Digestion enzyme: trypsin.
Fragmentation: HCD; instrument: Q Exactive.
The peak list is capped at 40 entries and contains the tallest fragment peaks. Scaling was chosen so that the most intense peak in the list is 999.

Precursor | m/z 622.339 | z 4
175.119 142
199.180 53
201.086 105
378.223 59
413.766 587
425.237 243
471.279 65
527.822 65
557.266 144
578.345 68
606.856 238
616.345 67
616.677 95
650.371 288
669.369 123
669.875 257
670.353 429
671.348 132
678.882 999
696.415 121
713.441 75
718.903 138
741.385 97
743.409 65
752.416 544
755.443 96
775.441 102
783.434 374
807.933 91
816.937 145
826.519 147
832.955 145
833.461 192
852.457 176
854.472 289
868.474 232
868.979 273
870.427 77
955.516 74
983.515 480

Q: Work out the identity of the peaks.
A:
175.119 → y1
713.441 → y6
826.519 → y7
413.766 → y7²⁺
471.279 → y8²⁺
527.822 → y9²⁺
578.345 → y10²⁺
606.856 → y11²⁺
650.371 → y12²⁺
678.882 → y13²⁺
752.416 → y14²⁺
816.937 → y15²⁺
852.457 → y16²⁺
557.266 → b5
670.353 → b6
783.434 → b7
854.472 → b8
983.515 → b9
696.415 → y6-NH3
669.875 → y13-H2O²⁺
743.409 → y14-H2O²⁺
807.933 → y15-H2O²⁺
755.443 → a7
955.516 → a9
201.086 → int AE

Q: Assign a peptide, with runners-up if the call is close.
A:
  AAREELLAEFGSGTLDLPALTRR, probability 0.99

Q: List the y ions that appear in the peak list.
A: y1, y6, y7, y8, y9, y10, y11, y12, y13, y14, y15 and y16.

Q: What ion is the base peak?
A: m/z 678.882 represents y13²⁺, namely the last 13 residues (GSGTLDLPALTRR), charge 2+.

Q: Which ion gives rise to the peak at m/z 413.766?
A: At m/z 413.766 the ion is y7²⁺, which denotes the last 7 residues (LPALTRR), charge 2+.